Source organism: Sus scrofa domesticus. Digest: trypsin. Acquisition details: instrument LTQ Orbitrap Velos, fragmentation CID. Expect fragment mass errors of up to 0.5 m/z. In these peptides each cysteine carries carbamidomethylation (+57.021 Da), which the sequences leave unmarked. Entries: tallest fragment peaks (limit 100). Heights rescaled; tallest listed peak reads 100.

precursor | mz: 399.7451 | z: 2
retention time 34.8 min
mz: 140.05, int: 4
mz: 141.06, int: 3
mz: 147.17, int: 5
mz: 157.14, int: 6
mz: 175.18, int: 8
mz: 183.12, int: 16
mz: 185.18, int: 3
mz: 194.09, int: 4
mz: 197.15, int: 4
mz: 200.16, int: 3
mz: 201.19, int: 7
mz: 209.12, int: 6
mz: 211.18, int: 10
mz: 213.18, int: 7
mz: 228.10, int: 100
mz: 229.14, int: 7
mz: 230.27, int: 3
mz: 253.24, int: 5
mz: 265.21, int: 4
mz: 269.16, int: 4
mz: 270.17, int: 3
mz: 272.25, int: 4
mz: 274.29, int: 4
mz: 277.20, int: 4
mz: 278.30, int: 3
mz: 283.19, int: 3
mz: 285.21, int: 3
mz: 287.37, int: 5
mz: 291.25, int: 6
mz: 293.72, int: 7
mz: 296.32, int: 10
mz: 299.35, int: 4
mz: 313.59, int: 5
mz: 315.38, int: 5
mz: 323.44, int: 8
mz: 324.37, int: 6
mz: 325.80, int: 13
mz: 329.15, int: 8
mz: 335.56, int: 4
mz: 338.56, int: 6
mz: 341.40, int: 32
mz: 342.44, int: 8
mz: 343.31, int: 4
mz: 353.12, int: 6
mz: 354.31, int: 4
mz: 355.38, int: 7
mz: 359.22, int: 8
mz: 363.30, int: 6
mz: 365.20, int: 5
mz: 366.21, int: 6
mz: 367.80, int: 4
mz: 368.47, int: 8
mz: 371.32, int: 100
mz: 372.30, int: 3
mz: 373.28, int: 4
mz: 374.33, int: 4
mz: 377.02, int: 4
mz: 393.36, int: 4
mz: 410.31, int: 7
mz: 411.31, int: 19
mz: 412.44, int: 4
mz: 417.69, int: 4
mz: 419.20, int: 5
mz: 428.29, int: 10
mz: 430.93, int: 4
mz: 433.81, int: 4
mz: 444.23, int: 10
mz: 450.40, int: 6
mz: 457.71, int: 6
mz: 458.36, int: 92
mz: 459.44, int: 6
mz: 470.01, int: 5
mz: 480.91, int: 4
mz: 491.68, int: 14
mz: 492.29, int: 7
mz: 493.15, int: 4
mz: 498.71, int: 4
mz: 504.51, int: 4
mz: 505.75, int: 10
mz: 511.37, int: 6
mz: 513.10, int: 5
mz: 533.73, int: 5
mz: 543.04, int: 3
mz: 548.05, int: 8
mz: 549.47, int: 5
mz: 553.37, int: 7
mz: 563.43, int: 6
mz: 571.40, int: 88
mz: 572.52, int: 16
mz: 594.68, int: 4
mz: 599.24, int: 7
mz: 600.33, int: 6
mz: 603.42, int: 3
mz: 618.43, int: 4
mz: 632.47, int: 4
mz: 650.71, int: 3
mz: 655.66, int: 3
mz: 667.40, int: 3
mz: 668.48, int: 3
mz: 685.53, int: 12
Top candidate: LNLSPVR
Confidence: 99%
Lower-ranked matches: n/a
Chemical formula: C35H63N11O10 | Precursor mass error: -0.4 ppm | Share of listed intensity explained: 54% | Bond coverage: 6 of 6 | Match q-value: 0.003 | Measured neutral mass: 797.476 Da | Stretches of unproven order: none
Fragment assignments:
- 175.18: y1+
- 200.16: a2+
- 211.18: b2-NH3+
- 228.10: b2+
- 274.29: y2+
- 341.40: b3+
- 371.32: y3+
- 372.30: y3+ isotope
- 410.31: b4-H2O+
- 411.31: b4-NH3+
- 412.44: b4-NH3+ isotope
- 428.29: b4+
- 458.36: y4+
- 459.44: y4+ isotope
- 553.37: y5-H2O+
- 571.40: y5+
- 572.52: y5+ isotope
- 685.53: y6+